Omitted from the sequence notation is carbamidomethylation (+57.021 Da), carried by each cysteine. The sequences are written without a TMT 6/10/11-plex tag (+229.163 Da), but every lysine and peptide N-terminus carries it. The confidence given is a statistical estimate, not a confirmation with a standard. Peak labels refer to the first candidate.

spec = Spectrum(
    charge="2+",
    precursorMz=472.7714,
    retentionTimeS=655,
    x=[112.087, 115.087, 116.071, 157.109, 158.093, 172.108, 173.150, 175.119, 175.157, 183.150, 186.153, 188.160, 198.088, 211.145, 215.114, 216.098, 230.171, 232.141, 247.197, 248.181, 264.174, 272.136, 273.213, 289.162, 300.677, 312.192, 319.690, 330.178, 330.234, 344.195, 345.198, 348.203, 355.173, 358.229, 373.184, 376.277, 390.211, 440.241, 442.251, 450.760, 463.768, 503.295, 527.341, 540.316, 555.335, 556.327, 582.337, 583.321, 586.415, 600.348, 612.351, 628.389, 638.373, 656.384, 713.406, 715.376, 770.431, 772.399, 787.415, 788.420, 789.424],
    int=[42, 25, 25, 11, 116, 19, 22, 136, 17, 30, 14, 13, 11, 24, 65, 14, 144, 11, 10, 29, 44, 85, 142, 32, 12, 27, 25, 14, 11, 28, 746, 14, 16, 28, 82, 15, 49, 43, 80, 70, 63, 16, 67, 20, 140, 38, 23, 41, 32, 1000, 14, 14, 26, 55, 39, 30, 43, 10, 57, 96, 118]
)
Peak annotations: 112.087 Imm-R-NH3, 157.109 y1-H2O, 158.093 y1-NH3, 175.119 y1, 183.150 internal PI-CO, 198.088 internal TGG-H2O, 211.145 internal PI, 215.114 y2-NH3, 216.098 internal TGG, 230.171 intact tag, 232.141 y2, 272.136 y3-NH3, 289.162 y3, 300.677 y6 2+, 312.192 internal PIT, 345.198 b1, 373.184 y4-NH3, 390.211 y4, 442.251 b2, 463.768 parent-H2O 2+, 503.295 y5, 527.341 a3, 555.335 b3, 582.337 y6-H2O, 583.321 y6-NH3, 600.348 y6, 628.389 a4, 638.373 b4-H2O, 656.384 b4, 713.406 b5, 770.431 b6
Interpretation: DPITGGR (confident)
PTMs: only the fixed ones
Calculated monoisotopic mass: 943.5290 Da
Error: -0.8 ppm
Explained intensity: 76%
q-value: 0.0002
Protein match: Bys1 family protein (CTHT_0027570, G0S763)
Organism: Chaetomium thermophilum
Precursor neutral mass: 943.528 Da
Order taken from the database: none

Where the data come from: The sample comes from Thermochaetoides thermophila. Sample details: strain: CGMCC 3.17990; material: mycelium; medium: CCM medium; time: 3 days growth; temperature: 30, 50 and 55 °C mixed in one TMT set; fraction: 15. Digested with trypsin. Spectra were recorded on Q Exactive Plus using HCD fragmentation.